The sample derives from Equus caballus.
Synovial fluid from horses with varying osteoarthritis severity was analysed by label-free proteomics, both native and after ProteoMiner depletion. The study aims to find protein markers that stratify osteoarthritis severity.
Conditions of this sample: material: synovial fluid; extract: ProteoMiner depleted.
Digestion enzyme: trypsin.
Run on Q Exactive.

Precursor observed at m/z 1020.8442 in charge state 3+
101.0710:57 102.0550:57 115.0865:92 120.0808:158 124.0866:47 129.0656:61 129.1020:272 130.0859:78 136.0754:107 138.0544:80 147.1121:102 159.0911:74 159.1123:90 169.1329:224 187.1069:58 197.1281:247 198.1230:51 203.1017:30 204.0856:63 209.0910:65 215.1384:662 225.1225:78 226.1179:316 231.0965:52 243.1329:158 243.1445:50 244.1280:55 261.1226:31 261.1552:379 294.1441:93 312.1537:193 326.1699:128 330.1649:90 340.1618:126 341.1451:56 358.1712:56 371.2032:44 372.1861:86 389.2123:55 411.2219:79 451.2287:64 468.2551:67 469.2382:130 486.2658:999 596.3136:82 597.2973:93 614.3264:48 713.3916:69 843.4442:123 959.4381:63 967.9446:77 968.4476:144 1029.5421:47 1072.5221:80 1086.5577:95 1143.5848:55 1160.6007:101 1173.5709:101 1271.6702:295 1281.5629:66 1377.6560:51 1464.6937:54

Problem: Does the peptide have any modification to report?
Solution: No modification to report.

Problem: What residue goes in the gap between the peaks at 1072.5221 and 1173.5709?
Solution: Delta = 101.0488; match: threonine (T) (residue mass 101.0477).

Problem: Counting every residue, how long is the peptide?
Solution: Number of residues: 27.

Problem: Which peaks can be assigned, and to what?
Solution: y(1)+ +K 147.1121, y(2)+ +N 261.1552, y(3)+ +Q 389.2123, y(4)+ +P 486.2658, y(5)+ +Q 614.3264, y(6)+ +V 713.3916, y(9)+ +TEE 1072.5221, y(10)+ +T 1173.5709, y(12)+ +GF 1377.6560, y(13)+ +S 1464.6937, b(2)+ +EI 243.1329, b(3)+ +S 330.1649, b(9)+ 1086.5577, b(10)+ +G 1143.5848, b(11)+ +K 1271.6702, y(1)-H2O+ 129.1020, y(1)-NH3+ 130.0859, y(2)-H2O+ 243.1445, y(2)-NH3+ 244.1280, y(3)-H2O+ 371.2032, y(3)-NH3+ 372.1861, y(4)-H2O+ 468.2551, y(4)-NH3+ 469.2382, y(5)-NH3+ 597.2973, b(2)-H2O+ 225.1225, b(3)-H2O+ 312.1537, b(4)-H2O+ 411.2219, a(1)+ 102.0550, a(2)+ 215.1384, internal SV-CO 159.1123, internal PV-CO 169.1329, internal SV 187.1069, internal PV 197.1281, internal QP-CO 198.1230, internal TT 203.1017, internal QP 226.1179, internal TE 231.0965, internal PVE 326.1699, internal PQN 340.1618, imm Q 101.0710, imm F 120.0808, imm W 159.0911

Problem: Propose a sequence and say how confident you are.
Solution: EISVSWLRDGKPVESGFTTEEVQPQNK (0.99)